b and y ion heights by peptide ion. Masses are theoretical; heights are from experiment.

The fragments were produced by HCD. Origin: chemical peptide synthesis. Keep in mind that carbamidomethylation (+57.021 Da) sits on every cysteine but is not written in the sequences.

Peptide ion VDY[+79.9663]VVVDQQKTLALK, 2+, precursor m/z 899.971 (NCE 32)
147.11: 11 [y1] | 215.10: 8 [b2] | 260.20: 13 [y2] | 331.23: 13 [y3] | 444.32: 6 [y4] | 458.13: 100 [b3]
522.81: 1 [y9(2+)] | 545.37: 11 [y5] | 557.20: 78 [b4] | 572.34: 3 [y10(2+)] | 621.87: 5 [y11(2+)] | 656.27: 34 [b5]
671.41: 3 [y12(2+)] | 673.46: 8 [y6] | 678.32: 3 [b11(2+)] | 755.34: 8 [b6] | 792.92: 7 [y13(2+)] | 801.52: 6 [y7]
850.44: 10 [y14(2+)] | 870.36: 4 [b7] | 929.58: 17 [y8] | 1044.60: 46 [y9] | 1143.67: 50 [y10] | 1242.74: 29 [y11]
1341.81: 7 [y12] | 1355.62: 1 [b11] | 1468.71: 2 [b12] | 1539.75: 2 [b13]

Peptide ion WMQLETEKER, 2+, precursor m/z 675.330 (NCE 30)
175.12: 12 [y1] | 304.16: 7 [y2] | 318.13: 26 [b2] | 432.26: 11 [y3] | 446.19: 29 [b3] | 452.74: 2 [y7(2+)]
516.77: 33 [y8(2+)] | 559.27: 3 [b4] | 561.30: 8 [y4] | 582.29: 37 [y9(2+)] | 662.35: 29 [y5] | 791.39: 52 [y6]
904.47: 83 [y7] | 1032.53: 100 [y8] | 1163.57: 28 [y9] | 1175.54: 9 [b9]

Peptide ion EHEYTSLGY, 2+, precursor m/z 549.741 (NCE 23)
182.08: 75 [y1] | 239.10: 100 [y2] | 267.11: 2 [b2] | 352.19: 8 [y3] | 396.15: 4 [b3] | 430.69: 2 [b7(2+)]
439.22: 3 [y4] | 459.20: 7 [b8(2+)] | 559.21: 4 [b4] | 660.26: 9 [b5] | 747.29: 21 [b6] | 860.38: 48 [b7]
917.40: 70 [b8]

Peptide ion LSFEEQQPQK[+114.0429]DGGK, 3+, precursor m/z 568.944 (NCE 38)
147.11: 7 [y1] | 201.12: 15 [b2] | 204.13: 6 [y2] | 261.16: 24 [y3] | 348.19: 1 [b3] | 376.18: 22 [y4]
422.22: 19 [y7(2+)] | 477.23: 8 [b4] | 606.28: 4 [b5] | 618.32: 29 [y5] | 734.34: 2 [b6] | 746.38: 8 [y6]
751.35: 2 [b12(2+)] | 843.43: 100 [y7] | 862.39: 1 [b7] | 971.49: 3 [y8] | 1099.55: 2 [y9] | 1228.59: 3 [y10]
1357.63: 1 [y11]